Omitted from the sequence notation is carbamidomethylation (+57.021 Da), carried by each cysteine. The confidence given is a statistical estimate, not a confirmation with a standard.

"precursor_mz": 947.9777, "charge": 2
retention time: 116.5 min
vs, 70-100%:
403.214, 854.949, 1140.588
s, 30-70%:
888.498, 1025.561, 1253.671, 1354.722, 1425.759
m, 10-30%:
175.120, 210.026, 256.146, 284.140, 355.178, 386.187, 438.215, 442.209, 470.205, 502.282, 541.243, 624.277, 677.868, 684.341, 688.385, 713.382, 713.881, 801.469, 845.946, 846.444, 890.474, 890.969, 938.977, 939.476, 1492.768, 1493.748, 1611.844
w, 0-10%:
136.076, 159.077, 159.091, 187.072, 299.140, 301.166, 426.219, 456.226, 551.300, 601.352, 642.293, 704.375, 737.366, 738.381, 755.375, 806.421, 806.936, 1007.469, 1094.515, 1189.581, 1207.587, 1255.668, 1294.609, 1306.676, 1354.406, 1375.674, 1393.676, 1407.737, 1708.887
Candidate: DAPWATIDHSLSVVPMR, probability 99%
Modified residues: none; Theoretical neutral mass: 1893.9407 Da; Precursor mass error: +0.1 ppm; Share of listed intensity explained: 91%; Bond coverage: 15 of 16; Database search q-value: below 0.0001
Peaks accounted for: 175.120: y(1) | 403.214: y(3) | 502.282: y(4) | 601.352: y(5) | 688.385: y(6) | 801.469: y(7) | 888.498: y(8) | 1025.561: y(9) | 1140.588: y(10) | 1253.671: y(11) | 1354.722: y(12) | 677.868: y(12)^2+ | 1425.759: y(13) | 713.382: y(13)^2+ | 1611.844: y(14) | 806.421: y(14)^2+ | 1708.887: y(15) | 854.949: y(15)^2+ | 890.474: y(16)^2+ | 187.072: b(2) | 470.205: b(4) | 541.243: b(5) | 642.293: b(6) | 755.375: b(7) | 1007.469: b(9) | 1207.587: b(11) | 1294.609: b(12) | 1393.676: b(13) | 386.187: y(3)-NH3 | 1407.737: y(13)-H2O | 704.375: y(13)-H2O^2+ | 845.946: y(15)-H2O^2+ | 846.444: y(15)-NH3^2+ | 624.277: b(6)-H2O | 737.366: b(7)-H2O | 1189.581: b(11)-H2O | 1375.674: b(13)-H2O | 159.077: a(2) | 442.209: a(4) | 938.977: parent-H2O^2+ | 939.476: parent-NH3^2+ | 256.146: internal PW-CO | 284.140: internal PW | 355.178: internal APW | 426.219: internal APWA | 456.226: internal PWAT | 684.341: internal PWATID | 159.091: W immonium | 713.881: y(13)^2+ iso1 | 890.969: y(16)^2+ iso1

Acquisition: Protein cleavage by trypsin. The mass spectrometer used for acquisition was Q Exactive.